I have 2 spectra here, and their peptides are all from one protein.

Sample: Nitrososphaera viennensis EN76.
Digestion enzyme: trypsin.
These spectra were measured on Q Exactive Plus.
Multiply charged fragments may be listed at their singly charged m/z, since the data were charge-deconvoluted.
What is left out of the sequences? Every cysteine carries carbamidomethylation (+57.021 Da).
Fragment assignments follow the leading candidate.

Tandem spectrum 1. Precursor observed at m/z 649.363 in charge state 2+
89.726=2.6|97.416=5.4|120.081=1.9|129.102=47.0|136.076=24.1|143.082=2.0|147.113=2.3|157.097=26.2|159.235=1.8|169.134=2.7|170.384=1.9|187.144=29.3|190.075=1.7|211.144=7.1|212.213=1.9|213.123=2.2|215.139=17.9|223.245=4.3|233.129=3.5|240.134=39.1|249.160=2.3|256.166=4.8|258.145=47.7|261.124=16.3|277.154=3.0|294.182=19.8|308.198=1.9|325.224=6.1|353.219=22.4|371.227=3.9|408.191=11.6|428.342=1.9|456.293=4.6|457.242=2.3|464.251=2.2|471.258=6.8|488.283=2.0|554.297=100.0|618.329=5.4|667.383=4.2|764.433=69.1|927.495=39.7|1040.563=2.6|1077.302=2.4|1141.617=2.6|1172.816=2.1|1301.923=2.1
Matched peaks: 147.113 [y1 +K], 294.182 [y2 +F], 457.242 [y3 +Y], 554.297 [y4 +P], 667.383 [y5 +L], 764.433 [y6 +P], 927.495 [y7 +Y], 464.251 [y7++], 1141.617 [y9 +TL], 157.097 [b2 +GV], 258.145 [b3 +T], 371.227 [b4 +L], 277.154 [y2-NH3], 240.134 [b3-H2O], 353.219 [b4-H2O], 129.102 [a2], 187.144 [internal TL-CO], 211.144 [internal PL], 215.139 [internal TL], 233.129 [internal YP-CO], 261.124 [internal YP], 308.198 [internal PLP], 408.191 [internal PYF], 471.258 [internal YPLP], 618.329 [internal PLPYF], 120.081 [imm(F)], 136.076 [imm(Y)]
Possible identities: {"GVTLYPLPYFK": "confident, 99%"}

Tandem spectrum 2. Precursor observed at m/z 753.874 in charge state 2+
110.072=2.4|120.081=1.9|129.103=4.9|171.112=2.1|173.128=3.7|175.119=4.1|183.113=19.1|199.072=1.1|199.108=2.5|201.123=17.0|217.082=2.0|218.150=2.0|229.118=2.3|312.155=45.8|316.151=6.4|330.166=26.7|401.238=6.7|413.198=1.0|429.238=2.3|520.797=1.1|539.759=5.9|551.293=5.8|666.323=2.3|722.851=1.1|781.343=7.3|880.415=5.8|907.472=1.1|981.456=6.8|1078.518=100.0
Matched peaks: 175.119 [y1 +R], 551.293 [y5], 666.323 [y6 +D], 781.343 [y7 +D], 880.415 [y8 +V], 981.456 [y9 +T], 1078.518 [y10 +P], 539.759 [y10++], 201.123 [b2 +LS], 330.166 [b3 +E], 429.238 [b4 +V], 183.113 [b2-H2O], 312.155 [b3-H2O], 173.128 [a2], 401.238 [a4], 171.112 [internal PT-CO], 199.072 [internal SE-H2O], 199.108 [internal PT], 217.082 [internal SE], 229.118 [internal EV], 316.151 [internal SEV]
Possible identities: {"LSEVPTVDDYAAAR": "confident, 99%"}

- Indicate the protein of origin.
  2-oxoacid oxidoreductase (ferredoxin) (NVIE_029480, A0A060HUY1).

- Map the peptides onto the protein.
  LSEVPTVDDYAAAR (104-117), GVTLYPLPYFK (142-152).

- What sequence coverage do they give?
  25 out of 648 residues (4%).